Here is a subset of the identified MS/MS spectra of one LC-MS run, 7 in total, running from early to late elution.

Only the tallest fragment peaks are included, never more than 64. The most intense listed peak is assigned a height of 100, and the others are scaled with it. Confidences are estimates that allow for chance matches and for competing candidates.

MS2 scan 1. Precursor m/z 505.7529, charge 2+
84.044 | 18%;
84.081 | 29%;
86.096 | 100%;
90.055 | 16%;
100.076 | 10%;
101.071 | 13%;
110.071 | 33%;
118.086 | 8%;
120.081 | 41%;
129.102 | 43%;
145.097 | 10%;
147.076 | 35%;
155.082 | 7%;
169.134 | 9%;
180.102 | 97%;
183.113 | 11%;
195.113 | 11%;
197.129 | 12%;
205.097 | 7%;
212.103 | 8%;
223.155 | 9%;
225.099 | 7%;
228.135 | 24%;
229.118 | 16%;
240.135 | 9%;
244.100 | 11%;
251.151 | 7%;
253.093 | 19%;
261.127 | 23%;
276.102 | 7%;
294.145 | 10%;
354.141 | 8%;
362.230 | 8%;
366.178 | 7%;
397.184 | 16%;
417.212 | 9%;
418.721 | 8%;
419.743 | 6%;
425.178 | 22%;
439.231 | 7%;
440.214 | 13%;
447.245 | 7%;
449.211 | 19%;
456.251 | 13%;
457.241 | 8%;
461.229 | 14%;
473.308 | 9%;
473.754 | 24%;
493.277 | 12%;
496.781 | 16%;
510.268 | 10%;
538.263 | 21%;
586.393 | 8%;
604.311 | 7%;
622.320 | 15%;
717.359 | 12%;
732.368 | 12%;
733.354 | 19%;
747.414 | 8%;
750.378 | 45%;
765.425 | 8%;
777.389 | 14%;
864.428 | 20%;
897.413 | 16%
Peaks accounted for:
* 90.055 = y1 +A
* 147.076 = y2 +G
* 294.145 = y3 +F
* 493.277 = y5 +KA
* 622.320 = y6 +E
* 750.378 = y7 +Q
* 897.413 = y8 +M(+15.99)
* 449.211 = y8(2+)
* 261.127 = b2 +IM(+15.99)
* 717.359 = b6
* 864.428 = b7 +F
* 461.229 = b8(2+) +G
* 604.311 = y6-18
* 732.368 = y7-18
* 733.354 = y7-17
* 417.212 = y8-64(2+)
* 197.129 = b2-64
* 473.754 = prec-64(2+)
* 457.241 = int(QEKA)
* 84.044 = imm(E-18)
* 84.081 = imm(K-17)
* 86.096 = imm(L/I)
* 101.071 = imm(Q)
* 120.081 = imm(F)
Top candidate: IM(+15.99)QEKAFGA
Posterior probability: 0.99
Calculated mass: 1009.4903 Da
Precursor error: +1.0 ppm
Measured neutral mass: 1009.491 Da
Apparently also in the isolation window: ATDHIKVQV [z=2] - y1 118.086, b4 425.178, y4 473.308, b5 538.263, y5 586.393, b7 765.425

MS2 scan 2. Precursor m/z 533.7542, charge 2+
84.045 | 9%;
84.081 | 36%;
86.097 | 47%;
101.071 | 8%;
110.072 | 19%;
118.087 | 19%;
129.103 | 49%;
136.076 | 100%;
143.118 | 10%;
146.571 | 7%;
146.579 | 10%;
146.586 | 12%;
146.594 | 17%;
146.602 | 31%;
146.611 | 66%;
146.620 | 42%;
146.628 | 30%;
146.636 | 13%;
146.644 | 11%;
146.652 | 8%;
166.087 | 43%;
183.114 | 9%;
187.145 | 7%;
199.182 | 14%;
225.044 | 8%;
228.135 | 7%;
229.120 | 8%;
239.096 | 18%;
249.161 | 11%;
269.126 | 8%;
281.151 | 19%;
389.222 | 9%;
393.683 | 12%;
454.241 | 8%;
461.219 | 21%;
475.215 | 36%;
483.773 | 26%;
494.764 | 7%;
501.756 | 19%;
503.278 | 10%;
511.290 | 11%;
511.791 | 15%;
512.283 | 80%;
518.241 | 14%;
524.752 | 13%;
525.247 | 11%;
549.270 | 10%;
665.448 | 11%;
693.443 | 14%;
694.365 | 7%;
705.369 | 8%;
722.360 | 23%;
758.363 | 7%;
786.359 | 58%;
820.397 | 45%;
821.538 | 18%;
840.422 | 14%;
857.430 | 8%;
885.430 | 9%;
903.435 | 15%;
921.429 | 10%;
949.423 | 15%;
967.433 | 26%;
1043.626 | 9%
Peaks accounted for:
* 118.087 = y1 +V
* 281.151 = y2 +Y
* 549.270 = y5 +PGN
* 705.369 = y6 +R
* 820.397 = y7 +D
* 967.433 = y8 +M(+15.99)
* 518.241 = b4
* 786.359 = b7 +PGN
* 393.683 = b7(2+)
* 949.423 = b8 +Y
* 475.215 = b8(2+)
* 903.435 = y8-64
* 183.114 = b2-64
* 454.241 = b4-64
* 722.360 = b7-64
* 885.430 = b8-64
* 758.363 = a7
* 921.429 = a8
* 501.756 = prec-64(2+)
* 524.752 = prec-18(2+)
* 525.247 = prec-17(2+)
* 269.126 = int(PGN)
* 136.076 = imm(Y)
Top candidate: VM(+15.99)DRPGNYV
Posterior probability: 0.99
Calculated mass: 1065.4913 Da
Precursor error: +2.4 ppm
Measured neutral mass: 1065.494 Da

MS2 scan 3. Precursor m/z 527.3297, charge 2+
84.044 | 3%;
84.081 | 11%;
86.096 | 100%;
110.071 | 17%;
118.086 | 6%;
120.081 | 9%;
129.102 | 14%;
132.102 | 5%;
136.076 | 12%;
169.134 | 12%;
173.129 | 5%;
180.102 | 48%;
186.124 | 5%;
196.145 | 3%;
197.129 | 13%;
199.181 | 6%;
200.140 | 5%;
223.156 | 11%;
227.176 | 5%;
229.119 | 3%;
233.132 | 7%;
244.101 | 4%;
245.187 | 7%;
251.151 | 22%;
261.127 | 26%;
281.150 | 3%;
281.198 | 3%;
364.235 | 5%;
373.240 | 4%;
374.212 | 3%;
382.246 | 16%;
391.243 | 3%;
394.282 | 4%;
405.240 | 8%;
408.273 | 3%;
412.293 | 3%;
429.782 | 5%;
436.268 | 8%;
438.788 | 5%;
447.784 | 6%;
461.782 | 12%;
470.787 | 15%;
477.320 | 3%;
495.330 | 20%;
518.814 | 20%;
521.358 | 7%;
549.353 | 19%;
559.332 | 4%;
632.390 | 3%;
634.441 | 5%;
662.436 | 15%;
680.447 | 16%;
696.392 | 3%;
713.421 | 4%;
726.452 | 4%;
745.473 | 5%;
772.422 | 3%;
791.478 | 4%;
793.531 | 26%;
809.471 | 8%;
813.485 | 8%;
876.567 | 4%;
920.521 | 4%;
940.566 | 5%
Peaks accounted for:
* 132.102 = y1 +L
* 245.187 = y2 +L
* 382.246 = y3 +H
* 495.330 = y4 +I
* 680.447 = y6 +GK
* 793.531 = y7 +L
* 940.566 = y8 +M(+15.99)
* 470.787 = y8(2+)
* 261.127 = b2 +IM(+15.99)
* 374.212 = b3 +L
* 559.332 = b5 +GK
* 809.471 = b7 +IH
* 405.240 = b7(2+)
* 461.782 = b8(2+) +L
* 227.176 = y2-18
* 364.235 = y3-18
* 477.320 = y4-18
* 876.567 = y8-64
* 438.788 = y8-64(2+)
* 197.129 = b2-64
* 745.473 = b7-64
* 233.132 = a2
* 518.814 = prec-17(2+)
* 186.124 = int(GK)
* 223.156 = int(IH-28)
* 251.151 = int(IH)
* 412.293 = int(LGKI)
* 436.268 = int(GKIH)
* 84.081 = imm(K-17)
* 86.096 = imm(L/I)
* 110.071 = imm(H)
Top candidate: IM(+15.99)LGKIHLL
Posterior probability: 0.99
Calculated mass: 1052.6416 Da
Precursor error: +3.1 ppm
Measured neutral mass: 1052.645 Da

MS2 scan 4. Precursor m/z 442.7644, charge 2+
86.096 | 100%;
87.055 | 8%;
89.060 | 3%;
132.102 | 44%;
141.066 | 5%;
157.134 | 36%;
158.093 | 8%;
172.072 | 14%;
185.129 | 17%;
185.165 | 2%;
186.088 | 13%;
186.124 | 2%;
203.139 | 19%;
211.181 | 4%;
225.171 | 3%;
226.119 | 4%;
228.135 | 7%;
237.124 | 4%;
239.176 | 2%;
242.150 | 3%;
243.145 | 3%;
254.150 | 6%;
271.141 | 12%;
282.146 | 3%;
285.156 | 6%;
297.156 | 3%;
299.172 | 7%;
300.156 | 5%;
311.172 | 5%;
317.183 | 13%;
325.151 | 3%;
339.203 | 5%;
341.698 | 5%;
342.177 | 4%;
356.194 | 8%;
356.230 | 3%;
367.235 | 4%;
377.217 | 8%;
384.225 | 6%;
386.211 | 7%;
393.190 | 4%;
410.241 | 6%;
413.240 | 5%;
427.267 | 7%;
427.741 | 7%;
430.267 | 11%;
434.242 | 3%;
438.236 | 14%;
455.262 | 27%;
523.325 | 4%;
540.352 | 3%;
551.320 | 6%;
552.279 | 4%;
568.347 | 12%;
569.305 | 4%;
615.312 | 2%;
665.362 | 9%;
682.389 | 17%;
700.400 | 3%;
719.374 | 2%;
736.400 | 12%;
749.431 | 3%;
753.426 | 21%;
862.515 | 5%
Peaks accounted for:
* 132.102 = y1 +L
* 203.139 = y2 +A
* 317.183 = y3 +N
* 430.267 = y4 +I
* 700.400 = y7 +GNV
* 185.129 = b2 +AL
* 242.150 = b3 +G
* 356.194 = b4 +N
* 455.262 = b5 +V
* 568.347 = b6 +I
* 682.389 = b7 +N
* 753.426 = b8 +A
* 299.172 = y3-18
* 300.156 = y3-17
* 413.240 = y4-17
* 438.236 = b5-17
* 551.320 = b6-17
* 665.362 = b7-17
* 736.400 = b8-17
* 157.134 = a2
* 427.267 = a5
* 540.352 = a6
* 158.093 = int(NA-28)
* 172.072 = int(GN)
* 186.088 = int(NA)
* 228.135 = int(IN)
* 271.141 = int(GNV)
* 285.156 = int(LGN)
* 384.225 = int(LGNV)
* 86.096 = imm(L/I)
* 87.055 = imm(N)
Top candidate: ALGNVINAL
Posterior probability: 0.99
Calculated mass: 883.5127 Da
Precursor error: +1.7 ppm
Measured neutral mass: 883.514 Da

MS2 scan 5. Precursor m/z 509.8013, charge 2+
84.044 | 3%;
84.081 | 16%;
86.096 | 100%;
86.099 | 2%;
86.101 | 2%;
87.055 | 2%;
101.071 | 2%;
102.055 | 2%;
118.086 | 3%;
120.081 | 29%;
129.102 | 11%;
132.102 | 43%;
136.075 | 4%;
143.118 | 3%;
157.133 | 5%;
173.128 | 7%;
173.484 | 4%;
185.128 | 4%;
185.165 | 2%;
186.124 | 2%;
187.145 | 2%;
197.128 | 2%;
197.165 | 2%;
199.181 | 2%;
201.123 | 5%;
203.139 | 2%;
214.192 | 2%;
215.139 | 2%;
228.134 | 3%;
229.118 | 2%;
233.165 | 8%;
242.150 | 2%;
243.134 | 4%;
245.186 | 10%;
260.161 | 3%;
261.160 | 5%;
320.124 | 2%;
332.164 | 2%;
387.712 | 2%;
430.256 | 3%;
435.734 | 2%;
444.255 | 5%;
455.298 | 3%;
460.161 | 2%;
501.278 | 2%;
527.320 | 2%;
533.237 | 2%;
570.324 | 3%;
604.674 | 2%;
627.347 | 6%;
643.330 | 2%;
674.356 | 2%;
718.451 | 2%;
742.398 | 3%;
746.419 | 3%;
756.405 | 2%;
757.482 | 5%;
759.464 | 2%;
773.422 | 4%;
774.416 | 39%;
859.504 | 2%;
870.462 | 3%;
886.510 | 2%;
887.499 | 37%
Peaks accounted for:
* 132.102 = y1 +L
* 245.186 = y2 +L
* 455.298 = b4
* 570.324 = b5 +D
* 627.347 = b6 +G
* 774.416 = b7 +F
* 387.712 = b7(2+)
* 887.499 = b8 +L
* 444.255 = b8(2+)
* 756.405 = b7-18
* 214.192 = a2
* 746.419 = a7
* 859.504 = a8
* 228.134 = int(LN)
* 233.165 = int(FL-28)
* 261.160 = int(FL)
* 320.124 = int(DGF)
* 84.081 = imm(K-17)
* 86.096 = imm(L/I)
* 87.055 = imm(N)
* 120.081 = imm(F)
Top candidate: KLNVDGFLL
Posterior probability: 0.99
Calculated mass: 1017.5859 Da
Precursor error: +2.1 ppm
Measured neutral mass: 1017.588 Da

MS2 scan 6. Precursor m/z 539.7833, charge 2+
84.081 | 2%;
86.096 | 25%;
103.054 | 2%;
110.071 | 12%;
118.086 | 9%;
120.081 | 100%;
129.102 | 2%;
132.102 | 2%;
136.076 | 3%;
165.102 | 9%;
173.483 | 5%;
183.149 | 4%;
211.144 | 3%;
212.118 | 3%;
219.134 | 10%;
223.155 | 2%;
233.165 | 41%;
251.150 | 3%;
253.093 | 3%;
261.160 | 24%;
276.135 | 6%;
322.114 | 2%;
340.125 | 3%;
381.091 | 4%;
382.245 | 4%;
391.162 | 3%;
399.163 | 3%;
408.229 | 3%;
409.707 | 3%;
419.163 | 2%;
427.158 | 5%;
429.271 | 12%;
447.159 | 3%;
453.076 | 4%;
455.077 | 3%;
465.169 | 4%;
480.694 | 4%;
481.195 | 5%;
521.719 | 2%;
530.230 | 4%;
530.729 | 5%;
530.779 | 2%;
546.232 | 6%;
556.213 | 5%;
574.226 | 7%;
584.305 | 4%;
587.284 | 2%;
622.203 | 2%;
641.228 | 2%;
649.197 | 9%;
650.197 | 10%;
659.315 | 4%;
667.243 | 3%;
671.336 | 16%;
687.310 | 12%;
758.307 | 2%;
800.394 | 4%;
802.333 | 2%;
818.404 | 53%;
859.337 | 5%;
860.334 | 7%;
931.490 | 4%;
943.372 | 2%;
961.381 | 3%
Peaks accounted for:
* 132.102 = y1 +I
* 382.245 = y3 +HL
* 584.305 = y5 +SD
* 671.336 = y6 +S
* 818.404 = y7 +F
* 409.707 = y7(2+)
* 931.490 = y8 +L
* 261.160 = b2 +FL
* 408.229 = b3 +F
* 800.394 = y7-18
* 233.165 = a2
* 530.779 = prec-18(2+)
* 223.155 = int(HL-28)
* 251.150 = int(HL)
* 253.093 = int(DH)
* 322.114 = int(SDH-18)
* 340.125 = int(SDH)
* 427.158 = int(SSDH)
* 86.096 = imm(L/I)
* 110.071 = imm(H)
* 120.081 = imm(F)
Top candidate: FLFSSDHLI
Posterior probability: 0.99
Calculated mass: 1077.5495 Da
Precursor error: +2.4 ppm
Measured neutral mass: 1077.552 Da

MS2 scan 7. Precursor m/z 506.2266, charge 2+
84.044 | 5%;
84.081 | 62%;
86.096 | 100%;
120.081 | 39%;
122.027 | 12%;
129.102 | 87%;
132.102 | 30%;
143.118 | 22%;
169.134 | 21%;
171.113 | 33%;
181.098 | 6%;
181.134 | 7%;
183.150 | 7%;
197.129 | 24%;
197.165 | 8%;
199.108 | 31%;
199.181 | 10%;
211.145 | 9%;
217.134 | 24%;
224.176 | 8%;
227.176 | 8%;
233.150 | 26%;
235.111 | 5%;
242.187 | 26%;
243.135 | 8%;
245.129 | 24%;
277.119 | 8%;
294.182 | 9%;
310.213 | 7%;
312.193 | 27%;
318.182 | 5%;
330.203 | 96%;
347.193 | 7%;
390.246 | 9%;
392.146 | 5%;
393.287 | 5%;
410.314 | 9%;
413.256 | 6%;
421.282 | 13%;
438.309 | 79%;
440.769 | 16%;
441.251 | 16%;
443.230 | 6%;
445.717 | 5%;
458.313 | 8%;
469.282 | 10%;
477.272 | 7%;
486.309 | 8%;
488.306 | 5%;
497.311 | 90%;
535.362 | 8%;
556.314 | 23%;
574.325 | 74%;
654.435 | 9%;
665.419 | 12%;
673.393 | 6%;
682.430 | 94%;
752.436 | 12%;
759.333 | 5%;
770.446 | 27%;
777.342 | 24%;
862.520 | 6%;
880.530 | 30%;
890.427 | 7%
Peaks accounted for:
* 122.027 = y1 +C
* 235.111 = y2 +L
* 171.113 = b2 +GL
* 318.182 = b3 +F
* 777.342 = b7
* 890.427 = b8 +L
* 759.333 = b7-18
* 143.118 = a2
* 84.044 = imm(E-18)
* 86.096 = imm(L/I)
* 120.081 = imm(F)
Top candidate: GLFEDTNLC
Posterior probability: 0.99
Calculated mass: 1010.4379 Da
Precursor error: +0.7 ppm
Measured neutral mass: 1010.439 Da

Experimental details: Species: Homo sapiens. Recorded for this sample: run type: fraction series; strain: SK-N-MC expressing HLA-A*02:01; material: cells; health: Ewing sarcoma; treatment: interferon gamma; dose: 100 IU/mL; time: 24 h; extract: HLA class I peptides (bb7.2 immunoprecipitation); fraction: 4. Enzyme: none (no digestion step). Instrument used: Orbitrap Fusion. Fragmentation used: HCD.